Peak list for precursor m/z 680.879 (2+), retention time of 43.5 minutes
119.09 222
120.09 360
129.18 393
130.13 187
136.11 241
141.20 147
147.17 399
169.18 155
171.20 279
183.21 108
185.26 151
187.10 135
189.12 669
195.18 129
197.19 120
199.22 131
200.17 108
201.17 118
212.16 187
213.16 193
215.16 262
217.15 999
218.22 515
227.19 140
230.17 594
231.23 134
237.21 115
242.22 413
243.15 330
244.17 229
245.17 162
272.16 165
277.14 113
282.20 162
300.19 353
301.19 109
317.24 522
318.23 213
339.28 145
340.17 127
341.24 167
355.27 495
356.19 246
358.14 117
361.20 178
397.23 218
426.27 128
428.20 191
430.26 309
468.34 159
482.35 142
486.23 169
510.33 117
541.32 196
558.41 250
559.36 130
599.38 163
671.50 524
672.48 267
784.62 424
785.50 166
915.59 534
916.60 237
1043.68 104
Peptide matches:
1. SETQMLLQIVAK [99%]
Calculated mass: 1359.7432 Da | Explained intensity: 45% | Protein's organism: Apis mellifera | Observed mass: 1359.743 Da | Residues the ladder does not order: S1-E2
Marked peaks:
mz,ion
129.18,y1-18
147.17,y1
189.12,a2
199.22,b2-18
201.17,y2-17
217.15,b2
218.22,y2
300.19,b3-18
317.24,y3
428.20,b4-18
430.26,y4
558.41,y5
671.50,y6
672.48,y6 M+1
784.62,y7
785.50,y7 M+1
915.59,y8
916.60,y8 M+1
1043.68,y9

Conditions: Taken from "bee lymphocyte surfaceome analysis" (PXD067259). Sample species: Apis mellifera. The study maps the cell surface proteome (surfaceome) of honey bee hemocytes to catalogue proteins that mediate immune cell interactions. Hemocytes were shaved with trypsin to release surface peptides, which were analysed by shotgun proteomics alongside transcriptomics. The sample: material: hemocytes; extract: cell-surface tryptic shaving peptides. The protein sample was treated with trypsin for digestion. Fragmentation was carried out by HCD, with Orbitrap Exploris 240 as the instrument. Fragment m/z values are accurate only to about 0.5.